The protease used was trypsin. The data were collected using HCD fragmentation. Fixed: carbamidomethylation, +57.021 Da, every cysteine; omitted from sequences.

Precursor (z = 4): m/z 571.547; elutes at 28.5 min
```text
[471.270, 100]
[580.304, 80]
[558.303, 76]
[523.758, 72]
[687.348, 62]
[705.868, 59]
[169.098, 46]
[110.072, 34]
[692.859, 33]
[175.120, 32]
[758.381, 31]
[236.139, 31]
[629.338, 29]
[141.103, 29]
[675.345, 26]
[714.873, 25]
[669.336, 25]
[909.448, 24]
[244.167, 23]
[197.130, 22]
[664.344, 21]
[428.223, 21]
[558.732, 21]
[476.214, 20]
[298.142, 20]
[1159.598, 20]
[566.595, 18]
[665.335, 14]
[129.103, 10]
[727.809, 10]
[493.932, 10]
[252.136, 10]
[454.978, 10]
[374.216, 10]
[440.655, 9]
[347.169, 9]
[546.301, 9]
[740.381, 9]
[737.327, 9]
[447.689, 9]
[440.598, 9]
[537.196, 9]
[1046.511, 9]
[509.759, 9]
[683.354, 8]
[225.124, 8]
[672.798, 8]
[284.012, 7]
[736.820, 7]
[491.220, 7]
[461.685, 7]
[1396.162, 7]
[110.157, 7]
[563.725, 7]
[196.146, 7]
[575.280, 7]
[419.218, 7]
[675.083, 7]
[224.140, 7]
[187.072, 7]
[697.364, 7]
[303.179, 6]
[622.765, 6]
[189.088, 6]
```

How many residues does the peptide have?
Its length is 22 residues.

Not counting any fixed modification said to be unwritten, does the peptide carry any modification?
No, nothing to report.

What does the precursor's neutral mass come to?
Subtract 1.00728 from the m/z and multiply the result by 4: 2282.159 Da.

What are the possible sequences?
RPASPSSPEHLPATPAESPAQR
Reliability: 0.99
Could also be: nothing close

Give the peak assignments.
y(1) +R 175.120
y(2) +Q 303.179
y(3) +A 374.216
y(4) +P 471.270
y(4)^2 236.139
y(5) +S 558.303
y(6) +E 687.348
y(7) +A 758.381
y(8)^2 +P 428.223
b(7) 683.354
b(9) +PE 909.448
b(10) +H 1046.511
b(10)^2 523.758
b(11) +L 1159.598
b(11)^2 580.304
b(13)^2 +PA 664.344
b(14)^2 +T 714.873
y(6)-H2O 669.336
y(7)-H2O 740.381
y(8)-H2O^2 419.218
b(7)-H2O 665.335
b(14)-H2O^2 705.868
internal PA-CO 141.103
internal PA 169.098
internal PAE 298.142
immonium H 110.072

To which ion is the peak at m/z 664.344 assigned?
The ion observed at m/z 664.344 is b(13)^2. It represents the first 13 residues (RPASPSSPEHLPA), charge 2+.

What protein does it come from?
Sin3 histone deacetylase corepressor complex component SDS3 (SUDS3, Q9H7L9), residues 231 to 252.